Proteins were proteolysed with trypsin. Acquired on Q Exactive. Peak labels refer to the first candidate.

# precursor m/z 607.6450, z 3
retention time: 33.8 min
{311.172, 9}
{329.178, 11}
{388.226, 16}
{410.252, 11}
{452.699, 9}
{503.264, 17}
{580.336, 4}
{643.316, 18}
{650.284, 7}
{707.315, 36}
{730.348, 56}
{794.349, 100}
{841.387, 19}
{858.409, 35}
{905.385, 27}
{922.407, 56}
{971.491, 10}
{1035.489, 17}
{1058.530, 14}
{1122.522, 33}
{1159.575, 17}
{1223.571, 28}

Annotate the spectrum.
m/z 388.226: y3 +NVR
m/z 503.264: y4 +D
m/z 707.315: y6 +GM(ox)
m/z 794.349: y7 +S
m/z 922.407: y8 +Q
m/z 1035.489: y9 +L
m/z 1122.522: y10 +S
m/z 1223.571: y11 +T
m/z 329.178: b4
m/z 643.316: y6-CH4SO
m/z 730.348: y7-CH4SO
m/z 858.409: y8-CH4SO
m/z 905.385: y8-NH3
m/z 452.699: y8-H2O++
m/z 971.491: y9-CH4SO
m/z 1058.530: y10-CH4SO
m/z 1159.575: y11-CH4SO
m/z 311.172: b4-H2O

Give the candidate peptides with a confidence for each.
GLASVGLTSLQSGM(ox)DNVR
Probability: 99%

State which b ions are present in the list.
b4.

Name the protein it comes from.
Ferredoxin--nitrite reductase, chloroplastic (NIR1, Q39161), residues 185 to 202 (shared; other genes: 3).

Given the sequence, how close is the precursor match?
The calculated m/z equals 607.6439; accordingly, the error equals +1.8 ppm.